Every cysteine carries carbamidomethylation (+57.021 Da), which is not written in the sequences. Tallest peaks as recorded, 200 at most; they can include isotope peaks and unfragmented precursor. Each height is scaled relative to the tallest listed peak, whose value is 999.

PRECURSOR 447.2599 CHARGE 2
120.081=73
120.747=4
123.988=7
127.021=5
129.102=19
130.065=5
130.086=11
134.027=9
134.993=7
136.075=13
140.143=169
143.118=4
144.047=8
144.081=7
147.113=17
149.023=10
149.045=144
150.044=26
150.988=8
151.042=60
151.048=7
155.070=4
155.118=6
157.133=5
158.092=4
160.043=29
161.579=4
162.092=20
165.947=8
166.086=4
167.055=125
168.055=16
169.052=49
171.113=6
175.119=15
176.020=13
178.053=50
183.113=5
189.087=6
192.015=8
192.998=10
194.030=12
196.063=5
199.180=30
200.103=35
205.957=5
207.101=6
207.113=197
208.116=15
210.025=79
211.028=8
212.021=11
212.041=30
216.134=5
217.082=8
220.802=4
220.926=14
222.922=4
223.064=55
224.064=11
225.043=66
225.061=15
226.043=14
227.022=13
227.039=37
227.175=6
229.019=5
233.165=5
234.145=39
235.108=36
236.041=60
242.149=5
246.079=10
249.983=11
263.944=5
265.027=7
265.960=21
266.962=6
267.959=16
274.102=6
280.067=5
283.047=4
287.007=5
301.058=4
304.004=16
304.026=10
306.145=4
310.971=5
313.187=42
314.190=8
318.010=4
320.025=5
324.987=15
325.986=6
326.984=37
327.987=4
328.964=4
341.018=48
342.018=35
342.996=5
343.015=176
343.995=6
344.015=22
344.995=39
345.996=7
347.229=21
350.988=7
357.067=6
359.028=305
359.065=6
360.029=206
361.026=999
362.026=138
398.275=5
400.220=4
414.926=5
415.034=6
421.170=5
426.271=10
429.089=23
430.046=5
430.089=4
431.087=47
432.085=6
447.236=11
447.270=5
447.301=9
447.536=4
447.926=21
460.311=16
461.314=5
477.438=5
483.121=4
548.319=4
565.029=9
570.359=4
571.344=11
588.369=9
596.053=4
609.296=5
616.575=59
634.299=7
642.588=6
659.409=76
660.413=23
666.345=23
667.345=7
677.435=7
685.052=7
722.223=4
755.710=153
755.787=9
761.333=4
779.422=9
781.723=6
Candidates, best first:
- SFAQLISK [high]
PTMs: none
Monoisotopic mass: 892.5018 Da
Explained intensity: 12%
Backbone bonds with an ion: 6 of 7
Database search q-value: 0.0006
Organism: Homo sapiens
Residues whose order the peaks leave open: S1-F2
Fragment assignments:
147.113	y1
234.145	y2
347.229	y3
460.311	y4
588.369	y5
659.409	y6
235.108	b2
306.145	b3
129.102	y1-H2O
130.086	y1-NH3
216.134	y2-H2O
570.359	y5-H2O
571.344	y5-NH3
207.113	a2
120.081	imm. F
208.116	a2 iso1
461.314	y4 iso1
660.413	y6 iso1

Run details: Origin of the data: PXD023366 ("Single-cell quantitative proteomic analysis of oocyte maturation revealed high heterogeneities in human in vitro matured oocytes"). The sample analysed here came from Homo sapiens. Sample conditions: material: oocyte (single cell); time: germinal vesicle stage; treatment: none (immature). Peptides were produced with trypsin as the protease. Acquisition: HCD on Q Exactive HF.